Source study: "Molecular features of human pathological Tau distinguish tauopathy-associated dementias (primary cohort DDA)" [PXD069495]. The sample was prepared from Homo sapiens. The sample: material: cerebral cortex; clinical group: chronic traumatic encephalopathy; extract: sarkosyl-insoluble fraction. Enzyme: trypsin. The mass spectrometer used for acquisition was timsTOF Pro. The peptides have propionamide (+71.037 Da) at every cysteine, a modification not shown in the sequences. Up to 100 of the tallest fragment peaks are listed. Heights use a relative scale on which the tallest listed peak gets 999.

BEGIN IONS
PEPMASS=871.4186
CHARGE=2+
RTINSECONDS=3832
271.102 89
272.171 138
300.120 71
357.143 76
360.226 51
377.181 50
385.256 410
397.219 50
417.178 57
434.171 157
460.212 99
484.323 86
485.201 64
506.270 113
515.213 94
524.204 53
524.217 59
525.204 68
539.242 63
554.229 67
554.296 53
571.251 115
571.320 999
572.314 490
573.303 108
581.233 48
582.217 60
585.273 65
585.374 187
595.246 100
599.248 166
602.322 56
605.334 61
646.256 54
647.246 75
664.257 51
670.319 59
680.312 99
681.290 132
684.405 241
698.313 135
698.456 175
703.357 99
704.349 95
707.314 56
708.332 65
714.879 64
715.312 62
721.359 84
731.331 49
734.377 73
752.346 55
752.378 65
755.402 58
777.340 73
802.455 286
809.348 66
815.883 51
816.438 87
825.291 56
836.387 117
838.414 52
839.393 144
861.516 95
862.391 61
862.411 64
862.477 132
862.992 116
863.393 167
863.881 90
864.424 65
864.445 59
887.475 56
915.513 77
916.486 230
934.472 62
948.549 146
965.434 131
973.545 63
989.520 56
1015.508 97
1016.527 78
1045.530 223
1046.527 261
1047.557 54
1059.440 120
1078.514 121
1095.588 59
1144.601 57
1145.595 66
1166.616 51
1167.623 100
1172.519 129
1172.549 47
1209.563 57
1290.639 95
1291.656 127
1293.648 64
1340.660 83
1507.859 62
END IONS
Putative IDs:
#1 GDQTCAM(ox)SYLTVLPR, probability 0.99
Theoretical neutral mass: 1740.8175 Da; Mass error: +3.0 ppm; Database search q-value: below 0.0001; From protein: Membrane-associated phosphatidylinositol transfer protein 3 (PITPNM3, Q9BZ71); Residues: 720-734; Stretches of unproven order: G1-Q3, P14-R15
What each peak is: {"385.26": "y3", "585.37": "y5", "698.46": "y6", "948.55": "y8", "272.17": "y2", "861.52": "y7", "484.32": "y4", "721.36": "y12++", "1340.66": "y11", "647.25": "b6", "862.41": "precursor-H2O++", "1095.59": "y9", "1166.62": "y10"}